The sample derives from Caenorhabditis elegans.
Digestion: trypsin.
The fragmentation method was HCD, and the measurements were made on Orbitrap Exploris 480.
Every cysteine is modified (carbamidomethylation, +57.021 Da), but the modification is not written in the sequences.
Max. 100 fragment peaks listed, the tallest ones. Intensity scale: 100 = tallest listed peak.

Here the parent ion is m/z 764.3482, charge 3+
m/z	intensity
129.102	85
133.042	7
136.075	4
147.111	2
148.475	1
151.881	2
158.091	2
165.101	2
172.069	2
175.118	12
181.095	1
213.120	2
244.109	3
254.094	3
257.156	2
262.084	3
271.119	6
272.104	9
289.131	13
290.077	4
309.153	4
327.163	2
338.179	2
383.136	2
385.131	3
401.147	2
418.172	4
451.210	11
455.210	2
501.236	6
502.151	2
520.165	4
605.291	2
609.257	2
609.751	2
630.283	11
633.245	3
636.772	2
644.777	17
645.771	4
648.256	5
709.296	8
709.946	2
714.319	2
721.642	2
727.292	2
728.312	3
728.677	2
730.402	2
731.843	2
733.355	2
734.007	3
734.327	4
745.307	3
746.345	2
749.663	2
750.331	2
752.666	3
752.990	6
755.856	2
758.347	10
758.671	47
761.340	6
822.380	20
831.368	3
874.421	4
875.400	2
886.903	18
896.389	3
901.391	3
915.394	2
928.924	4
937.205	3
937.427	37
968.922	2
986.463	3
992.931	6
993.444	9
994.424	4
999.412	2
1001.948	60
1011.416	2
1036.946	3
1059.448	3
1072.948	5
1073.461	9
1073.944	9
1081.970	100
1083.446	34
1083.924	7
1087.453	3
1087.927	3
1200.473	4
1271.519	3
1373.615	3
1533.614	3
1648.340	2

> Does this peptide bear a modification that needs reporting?
No reportable modification.

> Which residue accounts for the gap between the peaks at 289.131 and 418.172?
Difference 129.041, in line with glutamate (E) (residue mass 129.043).

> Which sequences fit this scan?
KCETEILEASNDRDEYYR
Est. probability: 99%
Could also be: nothing close

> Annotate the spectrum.
1081.970,y(17)^2
1001.948,y(16)^2
758.671,parent-17^3
937.427,y(15)^2
822.380,y(13)^2
886.903,y(14)^2
644.777,y(10)^2
289.131,b(2)
175.118,y(1)
630.283,y(4)
451.210,y(6)^2
758.347,parent-18^3
1073.461,y(17)-17^2
993.444,y(16)-17^2
272.104,b(2)-17
709.296,y(11)^2
133.042,C(cam) immonium
501.236,y(3)
992.931,y(16)-18^2
761.340,b(6)
271.119,b(2)-18
1072.948,y(17)-18^2
648.256,b(5)
136.075,Y immonium
290.077,internal CE
874.421,b(7)
520.165,internal CETE
1200.473,y(9)-17
418.172,b(3)
928.924,y(15)-17^2
1271.519,y(10)-17
745.307,y(5)
831.368,b(14)^2
262.084,internal CE-28
721.642,y(17)^3
727.292,y(5)-18
158.091,y(1)-17
999.412,y(7)-17
968.922,b(16)-17^2
609.257,y(9)^2
401.147,b(3)-17
338.179,y(2)